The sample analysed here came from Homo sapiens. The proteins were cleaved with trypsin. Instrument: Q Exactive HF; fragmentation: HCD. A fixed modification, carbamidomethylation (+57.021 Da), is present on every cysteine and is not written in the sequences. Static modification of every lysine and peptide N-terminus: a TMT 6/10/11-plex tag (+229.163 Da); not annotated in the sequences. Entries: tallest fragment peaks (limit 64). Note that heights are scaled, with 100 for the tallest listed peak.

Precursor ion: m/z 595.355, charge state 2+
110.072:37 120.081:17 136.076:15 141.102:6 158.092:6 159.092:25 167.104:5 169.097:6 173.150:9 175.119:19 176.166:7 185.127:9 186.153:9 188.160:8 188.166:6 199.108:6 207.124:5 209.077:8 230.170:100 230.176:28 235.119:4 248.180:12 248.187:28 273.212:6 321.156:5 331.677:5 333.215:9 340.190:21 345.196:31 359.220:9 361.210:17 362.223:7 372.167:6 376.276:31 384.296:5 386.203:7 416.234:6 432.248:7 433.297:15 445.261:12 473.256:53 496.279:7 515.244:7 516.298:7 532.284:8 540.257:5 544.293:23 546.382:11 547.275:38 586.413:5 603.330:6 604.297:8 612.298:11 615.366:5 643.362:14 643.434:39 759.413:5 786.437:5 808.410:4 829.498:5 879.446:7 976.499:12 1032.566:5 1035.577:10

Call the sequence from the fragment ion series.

Precursor (2+) at m/z 595.355: neutral mass 1188.695 Da.

For the y series, read from the C-terminus and start from water plus a proton (19.018):
y1 376.276: +357.258 = K(+229.16)
y3 586.413: +210.137 = a gap, perhaps L/I + P
y4 643.434: +57.021 = G
y ion 829.498: +186.064 = a gap, perhaps W, or A + D, or E + G
Spacing between the final y ion and MH+: 360.20 = M with the terminal +229.16

In the b series, reading runs from the N-terminus and begins at a proton (1.007):
b1 361.210: +360.203 = M with the terminal +229.16
b2 432.248: +71.038 = A
b3 547.275: +115.027 = D
b4 604.297: +57.022 = G
From the last b ion to the whole peptide (MH+, less water): 567.40 = an open gap

From these steps alone: MADG<gap 210.137>K.

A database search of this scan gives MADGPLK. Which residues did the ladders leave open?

210.137 Da is PL, whose residues add up to 210.137.
The whole peptide comes to 1188.694 Da, against 1188.695 measured.

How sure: 0.99
Fragment annotation: y1 at 376.276, y3 at 586.413, y4 at 643.434, y6 at 829.498, b1 at 361.210, b2 at 432.248, b3 at 547.275, b4 at 604.297, a1 at 333.215, cleaved tag at 230.170